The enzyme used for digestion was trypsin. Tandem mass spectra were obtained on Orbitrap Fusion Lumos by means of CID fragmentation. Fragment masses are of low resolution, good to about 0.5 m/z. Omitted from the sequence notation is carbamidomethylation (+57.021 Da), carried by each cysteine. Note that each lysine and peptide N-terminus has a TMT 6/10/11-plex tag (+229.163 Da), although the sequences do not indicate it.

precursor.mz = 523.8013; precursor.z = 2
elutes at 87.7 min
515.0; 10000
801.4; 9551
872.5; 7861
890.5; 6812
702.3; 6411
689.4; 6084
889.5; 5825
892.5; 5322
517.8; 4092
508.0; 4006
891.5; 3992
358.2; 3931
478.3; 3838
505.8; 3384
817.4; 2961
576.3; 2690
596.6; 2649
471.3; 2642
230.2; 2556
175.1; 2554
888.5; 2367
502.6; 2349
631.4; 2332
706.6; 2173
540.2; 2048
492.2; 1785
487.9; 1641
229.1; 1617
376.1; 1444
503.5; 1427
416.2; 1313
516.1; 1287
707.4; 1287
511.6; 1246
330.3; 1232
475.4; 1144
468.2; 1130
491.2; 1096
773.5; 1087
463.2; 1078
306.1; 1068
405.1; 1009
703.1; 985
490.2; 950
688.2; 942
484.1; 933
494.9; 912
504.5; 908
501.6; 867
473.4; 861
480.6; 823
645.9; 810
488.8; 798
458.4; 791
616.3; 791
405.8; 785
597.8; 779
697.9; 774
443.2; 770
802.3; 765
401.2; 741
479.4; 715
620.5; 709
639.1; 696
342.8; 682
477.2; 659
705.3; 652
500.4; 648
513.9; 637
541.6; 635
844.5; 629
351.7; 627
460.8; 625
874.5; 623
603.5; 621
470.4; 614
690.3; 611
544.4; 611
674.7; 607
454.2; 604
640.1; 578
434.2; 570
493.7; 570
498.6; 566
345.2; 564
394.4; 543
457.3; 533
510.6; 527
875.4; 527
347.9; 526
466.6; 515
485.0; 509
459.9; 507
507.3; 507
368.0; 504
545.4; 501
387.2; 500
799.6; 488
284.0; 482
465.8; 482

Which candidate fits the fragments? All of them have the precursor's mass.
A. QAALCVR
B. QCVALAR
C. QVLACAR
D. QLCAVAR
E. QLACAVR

Answer: D
A count of matched b and y ions gives 8 for A, 7 for B, 9 for C, 11 for D and 9 for E.

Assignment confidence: 99%
Annotated peaks: {"y1": 175.1, "y4": 416.2, "y5": 576.3, "y6": 689.4, "b1": 358.2, "b2": 471.3, "b3": 631.4, "b4": 702.3, "b5": 801.4, "b6": 872.5, "y2-NH3": 229.1, "b2-NH3": 454.2, "a1": 330.3, "a2": 443.2, "a6": 844.5, "parent-H2O++": 515.0, "y6 iso1": 690.3, "b5 iso1": 802.3}